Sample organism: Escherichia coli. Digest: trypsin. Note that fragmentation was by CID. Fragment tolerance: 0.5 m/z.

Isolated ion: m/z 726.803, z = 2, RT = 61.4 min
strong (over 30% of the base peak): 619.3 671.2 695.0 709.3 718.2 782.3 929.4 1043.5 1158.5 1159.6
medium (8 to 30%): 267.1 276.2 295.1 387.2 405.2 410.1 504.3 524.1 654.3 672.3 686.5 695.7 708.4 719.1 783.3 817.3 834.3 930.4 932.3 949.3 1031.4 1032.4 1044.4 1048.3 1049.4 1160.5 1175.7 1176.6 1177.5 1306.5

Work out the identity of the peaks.
y2 (276.2), y3 (405.2), y4 (504.3), y5 (619.3), y6 (782.3), y7 (929.4), y8 (1043.5), y9 (1158.5), b2 (295.1), b3 (410.1), b4 (524.1), b5 (671.2), b6 (834.3), b7 (949.3), b8 (1048.3), b9 (1177.5), b10 (1306.5), y3-H2O (387.2), b5-NH3 (654.3), b6-NH3 (817.3), b7-NH3 (932.3), b8-NH3 (1031.4), a2 (267.1), prec-H2O++ (718.2), b5 isotope (672.3), y6 isotope (783.3), y7 isotope (930.4), b8-NH3 isotope (1032.4), y8 isotope (1044.4), b8 isotope (1049.4), y9 isotope (1159.6)

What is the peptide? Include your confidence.
* M[Oxidation]FDNFYDVEEK, confident, 99%

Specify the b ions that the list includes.
b2, b3, b4, b5, b6, b7, b8, b9 and b10.

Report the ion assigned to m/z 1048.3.
m/z 1048.3 is identified as b8, representing the first 8 residues (MFDNFYDV), charge 1+.